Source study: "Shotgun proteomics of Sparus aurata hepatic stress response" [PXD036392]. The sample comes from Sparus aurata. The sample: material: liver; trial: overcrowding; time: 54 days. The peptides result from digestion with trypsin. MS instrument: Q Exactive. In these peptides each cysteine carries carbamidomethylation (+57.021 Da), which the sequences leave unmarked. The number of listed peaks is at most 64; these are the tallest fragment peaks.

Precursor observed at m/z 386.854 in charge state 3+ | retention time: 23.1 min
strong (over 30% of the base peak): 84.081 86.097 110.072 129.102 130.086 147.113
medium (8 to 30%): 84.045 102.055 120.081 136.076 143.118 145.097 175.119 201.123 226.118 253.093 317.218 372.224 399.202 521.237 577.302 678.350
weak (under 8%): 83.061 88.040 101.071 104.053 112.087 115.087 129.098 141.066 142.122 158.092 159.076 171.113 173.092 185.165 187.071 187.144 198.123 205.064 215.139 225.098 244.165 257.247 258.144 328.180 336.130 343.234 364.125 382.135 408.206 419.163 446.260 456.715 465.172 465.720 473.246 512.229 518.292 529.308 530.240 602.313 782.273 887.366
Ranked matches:
1. VEDHTMEGLK (confidence 0.99)
Calculated monoisotopic mass: 1157.5387 Da | Backbone bonds with an ion: 8 of 9 | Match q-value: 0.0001 | From protein: Very long-chain specific acyl-CoA dehydrogenase, mitochondrial (ACADVL, A0A671WET0) | Location: 132-141 | Measured neutral mass: 1157.540 Da | Residues whose order the peaks leave open: G8-L9
Matched peaks:
- 147.113: y1 +K
- 317.218: y3 +GL
- 446.260: y4 +E
- 577.302: y5 +M
- 678.350: y6 +T
- 408.206: y7 2+ +H
- 465.720: y8 2+ +D
- 530.240: y9 2+ +E
- 129.102: y1-H2O
- 130.086: y1-NH3
- 399.202: y7-H2O 2+
- 456.715: y8-H2O 2+
- 521.237: y9-H2O 2+
- 201.123: a2
- 143.118: internal GL-CO
- 159.076: internal EG-CO
- 171.113: internal GL
- 187.071: internal EG
- 225.098: internal DH-CO
- 253.093: internal DH
- 364.125: internal EDH-H2O
- 382.135: internal EDH
- 84.045: imm E-H2O
- 84.081: imm K-NH3
- 86.097: imm L/I
- 88.040: imm D
- 102.055: imm E
- 104.053: imm M
- 110.072: imm H